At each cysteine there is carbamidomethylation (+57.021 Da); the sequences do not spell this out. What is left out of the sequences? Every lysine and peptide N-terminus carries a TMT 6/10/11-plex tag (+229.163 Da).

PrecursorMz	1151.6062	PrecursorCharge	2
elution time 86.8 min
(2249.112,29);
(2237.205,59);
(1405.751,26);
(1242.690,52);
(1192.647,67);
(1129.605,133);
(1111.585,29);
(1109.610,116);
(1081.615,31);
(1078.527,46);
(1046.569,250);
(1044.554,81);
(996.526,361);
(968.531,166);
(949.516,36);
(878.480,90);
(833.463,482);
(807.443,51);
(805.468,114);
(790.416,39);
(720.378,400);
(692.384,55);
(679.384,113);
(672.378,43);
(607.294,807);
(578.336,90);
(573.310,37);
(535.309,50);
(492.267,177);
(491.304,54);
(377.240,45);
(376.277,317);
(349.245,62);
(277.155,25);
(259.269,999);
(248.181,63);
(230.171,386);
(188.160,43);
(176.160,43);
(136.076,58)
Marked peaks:
mz,ion
376.277,y1 +K
491.304,y2 +D
578.336,y3 +S
679.384,y4 +T
807.443,y5 +Q
878.480,y6 +A
949.516,y7 +A
1046.569,y8 +P
377.240,b1 +F
492.267,b2 +D
607.294,b3 +D
720.378,b4 +L
833.463,b5 +L
996.526,b6 +Y
1109.610,b7 +L
790.416,y5-NH3
1129.605,y9-CH4SO
1242.690,y10-CH4SO
1405.751,y11-CH4SO
1192.647,b8-CH4SO
349.245,a1
692.384,a4
805.468,a5
968.531,a6
1081.615,a7
277.155,int. LY
136.076,Y immonium
230.171,whole tag
Peptide call: FDDLLYLM[+15.9949]PAAQTSDK
Reliability: 0.99
Modifications: oxidation on M8
Elemental formula: C98[13C]8H166N20[15N]2O32S
Monoisotopic mass: 2301.1968 Da
Precursor error: +0.4 ppm
Intensity explained: 75%
Cleavages seen: 15 of 15
Protein's organism: Bacillus subtilis
Observed mass: 2301.198 Da

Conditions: This sample is of Bacillus subtilis PY79 origin. Recorded for this sample: strain: PY79; material: mature spores; extract: high pH reversed-phase peptide fraction; fraction: 4. Protein digestion was performed with trypsin. Spectra were acquired on Orbitrap Fusion.